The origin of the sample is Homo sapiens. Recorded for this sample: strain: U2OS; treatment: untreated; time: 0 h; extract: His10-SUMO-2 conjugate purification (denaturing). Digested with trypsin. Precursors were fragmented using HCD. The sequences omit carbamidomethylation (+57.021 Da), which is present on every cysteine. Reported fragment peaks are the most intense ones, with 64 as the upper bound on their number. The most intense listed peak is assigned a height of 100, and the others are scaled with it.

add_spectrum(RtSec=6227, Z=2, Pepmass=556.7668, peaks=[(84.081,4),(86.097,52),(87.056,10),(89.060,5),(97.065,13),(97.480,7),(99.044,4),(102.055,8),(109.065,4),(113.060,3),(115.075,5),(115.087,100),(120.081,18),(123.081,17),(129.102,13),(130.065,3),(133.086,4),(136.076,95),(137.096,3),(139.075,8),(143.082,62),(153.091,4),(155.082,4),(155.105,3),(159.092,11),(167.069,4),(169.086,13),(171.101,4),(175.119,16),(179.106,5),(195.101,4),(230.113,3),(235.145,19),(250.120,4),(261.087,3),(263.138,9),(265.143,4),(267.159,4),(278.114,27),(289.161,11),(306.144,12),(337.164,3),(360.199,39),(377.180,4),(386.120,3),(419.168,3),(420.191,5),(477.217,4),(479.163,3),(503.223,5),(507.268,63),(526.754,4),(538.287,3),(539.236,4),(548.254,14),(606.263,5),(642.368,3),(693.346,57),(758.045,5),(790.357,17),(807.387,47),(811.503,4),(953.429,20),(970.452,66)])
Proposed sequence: (+43.01)-VYNWFANR
Probability: 99%
Modifications: carbamylation on the N-terminus
Formula: C52H69N15O13
Theoretical neutral mass: 1111.5199 Da
Precursor error: -0.8 ppm
Intensity explained: 71%
Neutral mass: 1111.519 Da
Matched peaks: 175.119 (y1+), 289.161 (y2+), 360.199 (y3+), 507.268 (y4+), 693.346 (y5+), 807.387 (y6+), 970.452 (y7+), 143.082 (b1+), 306.144 (b2+), 420.191 (b3+), 606.263 (b4+), 790.357 (y6-NH3+), 953.429 (y7-NH3+), 477.217 (y7-NH3++), 115.087 (a1+), 548.254 (prec-NH3++), 250.120 (YN-CO internal), 278.114 (YN internal), 87.056 (imm N), 120.081 (imm F), 136.076 (imm Y), 159.092 (imm W)